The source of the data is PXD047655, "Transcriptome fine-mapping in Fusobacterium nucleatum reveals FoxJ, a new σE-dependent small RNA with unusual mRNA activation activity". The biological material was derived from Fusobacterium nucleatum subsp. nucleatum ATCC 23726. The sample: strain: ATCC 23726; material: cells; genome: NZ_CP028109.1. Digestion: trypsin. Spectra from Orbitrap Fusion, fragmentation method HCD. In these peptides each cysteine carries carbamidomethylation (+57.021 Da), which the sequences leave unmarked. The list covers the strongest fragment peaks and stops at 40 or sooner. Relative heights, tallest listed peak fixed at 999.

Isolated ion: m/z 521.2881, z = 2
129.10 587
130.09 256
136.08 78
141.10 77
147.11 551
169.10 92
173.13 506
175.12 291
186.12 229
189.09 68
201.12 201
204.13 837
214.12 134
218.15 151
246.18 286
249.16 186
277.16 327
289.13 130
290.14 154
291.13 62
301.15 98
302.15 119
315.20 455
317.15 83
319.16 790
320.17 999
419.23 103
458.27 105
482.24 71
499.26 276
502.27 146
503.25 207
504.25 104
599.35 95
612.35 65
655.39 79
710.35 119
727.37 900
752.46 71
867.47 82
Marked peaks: 147.11 is y1 +K, 218.15 is y2 +A, 315.20 is y3 +P, 499.26 is b4, 612.35 is b5 +L, 727.37 is b6 +D, 129.10 is y1-H2O, 130.09 is y1-NH3, 201.12 is y2-NH3, 482.24 is b4-NH3, 710.35 is b6-NH3
Candidates:
1) RINDLDPAK: almost certain
Modified residues: none | Monoisotopic mass: 1040.5615 Da | Explained intensity: 36% | Bond coverage: 5 of 8 | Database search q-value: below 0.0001 | Protein match: Fe(3+) ions import ATP-binding protein FbpC (fbpC, Q8RGC8) | Species: Fusobacterium nucleatum | Residues the ladder does not order: R1-D4